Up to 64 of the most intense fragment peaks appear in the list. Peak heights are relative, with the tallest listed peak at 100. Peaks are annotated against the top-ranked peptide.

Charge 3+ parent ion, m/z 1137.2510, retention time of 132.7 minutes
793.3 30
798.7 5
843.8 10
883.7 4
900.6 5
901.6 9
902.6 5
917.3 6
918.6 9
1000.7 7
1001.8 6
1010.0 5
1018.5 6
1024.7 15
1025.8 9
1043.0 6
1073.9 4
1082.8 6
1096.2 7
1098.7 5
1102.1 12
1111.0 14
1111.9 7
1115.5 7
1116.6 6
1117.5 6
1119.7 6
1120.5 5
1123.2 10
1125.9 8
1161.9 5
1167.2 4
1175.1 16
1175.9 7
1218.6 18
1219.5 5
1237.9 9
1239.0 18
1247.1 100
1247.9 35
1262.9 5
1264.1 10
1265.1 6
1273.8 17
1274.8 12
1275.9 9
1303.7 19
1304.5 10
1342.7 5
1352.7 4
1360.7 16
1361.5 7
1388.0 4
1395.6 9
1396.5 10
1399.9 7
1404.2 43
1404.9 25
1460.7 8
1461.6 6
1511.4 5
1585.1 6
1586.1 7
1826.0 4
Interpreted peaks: 793.3 -> y_15^2, 798.7 -> y_8, 843.8 -> y_16^2, 900.6 -> b_9-H2O, 901.6 -> b_9-NH3, 902.6 -> b_9-NH3+i, 917.3 -> y_17^2, 918.6 -> b_9, 1024.7 -> y_10, 1025.8 -> y_10+i, 1111.0 -> y_20^2, 1161.9 -> y_11, 1175.1 -> y_22^2, 1218.6 -> y_23^2, 1237.9 -> y_24-H2O^2, 1247.1 -> y_24^2, 1275.9 -> y_12, 1303.7 -> y_25^2, 1360.7 -> y_26^2, 1404.2 -> y_27^2, 1460.7 -> y_28^2, 1585.1 -> y_15, 1586.1 -> y_15+i, 1826.0 -> b_18
Rank 1: GATC(+57.02)TISNIGSAGGQW(+15.99)FTPVINHPEVAILGIGR [more likely than not]
Measured neutral mass: 3408.731 Da

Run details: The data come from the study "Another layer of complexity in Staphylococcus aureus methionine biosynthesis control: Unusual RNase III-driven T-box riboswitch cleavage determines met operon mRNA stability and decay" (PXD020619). Derived from Staphylococcus aureus subsp. aureus str. Newman. The sample: strain: Newman; material: cells; medium: chemically defined medium without methionine; treatment: methionine addition after methionine deprivation; dose: 10 mM methionine; time: 60 min after methionine addition; method: Orbitrap Elite, label-free. Peptides were produced with trypsin as the protease. Method used for fragmentation: CID. Fragment m/z values are accurate only to about 0.5.